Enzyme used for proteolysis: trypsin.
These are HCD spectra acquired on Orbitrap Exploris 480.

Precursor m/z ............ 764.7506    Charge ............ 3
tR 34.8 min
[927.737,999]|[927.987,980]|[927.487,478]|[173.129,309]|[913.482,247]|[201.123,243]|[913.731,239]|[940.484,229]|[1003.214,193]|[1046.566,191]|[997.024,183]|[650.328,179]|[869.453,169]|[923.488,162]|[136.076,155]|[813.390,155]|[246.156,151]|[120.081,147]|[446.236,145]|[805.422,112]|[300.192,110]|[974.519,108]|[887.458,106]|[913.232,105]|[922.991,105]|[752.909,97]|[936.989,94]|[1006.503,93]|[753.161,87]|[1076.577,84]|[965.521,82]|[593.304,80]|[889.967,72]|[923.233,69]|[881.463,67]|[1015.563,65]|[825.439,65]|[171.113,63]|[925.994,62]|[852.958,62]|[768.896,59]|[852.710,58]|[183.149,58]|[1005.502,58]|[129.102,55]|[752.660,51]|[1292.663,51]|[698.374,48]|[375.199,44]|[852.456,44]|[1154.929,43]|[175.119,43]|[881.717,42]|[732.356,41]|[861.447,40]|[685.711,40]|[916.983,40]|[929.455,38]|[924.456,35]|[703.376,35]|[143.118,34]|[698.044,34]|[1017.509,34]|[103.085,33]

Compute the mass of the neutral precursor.
With 1.00728 as the proton mass, (m/z − 1.00728) × 3 = 2291.230 Da.

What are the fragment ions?
y_8: 732.36
y_12: 1292.66
y_13²⁺: 703.38
y_14²⁺: 768.90
y_15²⁺: 825.44
y_16²⁺: 889.97
y_17²⁺: 940.48
y_18²⁺: 997.02
y_19²⁺: 1046.57
y_19³⁺: 698.04
b_2: 201.12
b_3: 300.19
y_1-H2O: 129.10
a_2: 173.13
imm F: 120.08
y_19³⁺ isotope: 698.37

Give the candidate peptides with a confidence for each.
TVVLTELMIFKERPGAASSDK
Estimated confidence: high, 99%
Alternatives: nothing close